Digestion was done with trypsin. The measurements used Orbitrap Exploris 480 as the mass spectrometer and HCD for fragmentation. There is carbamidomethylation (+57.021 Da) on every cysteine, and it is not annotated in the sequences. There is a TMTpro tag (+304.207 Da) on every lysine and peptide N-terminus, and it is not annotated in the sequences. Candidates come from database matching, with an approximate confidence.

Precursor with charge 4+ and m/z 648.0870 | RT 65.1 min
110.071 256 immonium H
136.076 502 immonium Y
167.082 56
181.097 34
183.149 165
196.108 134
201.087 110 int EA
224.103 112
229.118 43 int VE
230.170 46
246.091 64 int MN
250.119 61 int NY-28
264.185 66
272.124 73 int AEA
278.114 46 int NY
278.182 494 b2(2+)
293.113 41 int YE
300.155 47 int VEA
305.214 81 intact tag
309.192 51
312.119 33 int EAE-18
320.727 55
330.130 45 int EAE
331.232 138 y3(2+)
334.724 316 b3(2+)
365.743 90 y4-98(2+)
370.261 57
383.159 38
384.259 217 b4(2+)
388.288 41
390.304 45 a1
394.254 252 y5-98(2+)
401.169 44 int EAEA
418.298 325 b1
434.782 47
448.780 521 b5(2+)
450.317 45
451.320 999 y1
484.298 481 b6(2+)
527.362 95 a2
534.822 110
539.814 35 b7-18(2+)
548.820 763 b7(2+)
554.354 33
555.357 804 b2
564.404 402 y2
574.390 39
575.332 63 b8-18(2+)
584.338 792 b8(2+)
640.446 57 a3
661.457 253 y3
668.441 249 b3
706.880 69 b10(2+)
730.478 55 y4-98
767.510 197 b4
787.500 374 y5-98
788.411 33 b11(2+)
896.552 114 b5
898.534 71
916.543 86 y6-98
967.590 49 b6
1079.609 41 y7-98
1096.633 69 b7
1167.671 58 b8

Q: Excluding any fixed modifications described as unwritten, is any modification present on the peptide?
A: Yes. Present: phosphorylation on S14.

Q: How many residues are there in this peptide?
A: 17 residues.

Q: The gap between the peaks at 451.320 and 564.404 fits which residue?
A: A gap of 113.084 fits leucine or isoleucine (L/I), residue mass 113.084.

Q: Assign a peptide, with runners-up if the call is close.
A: LHIVEAEAMNYEGS(ph)PIK [99%]

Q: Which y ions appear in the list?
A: y1, y2 and y3.

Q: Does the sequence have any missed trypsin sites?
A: Count: 0.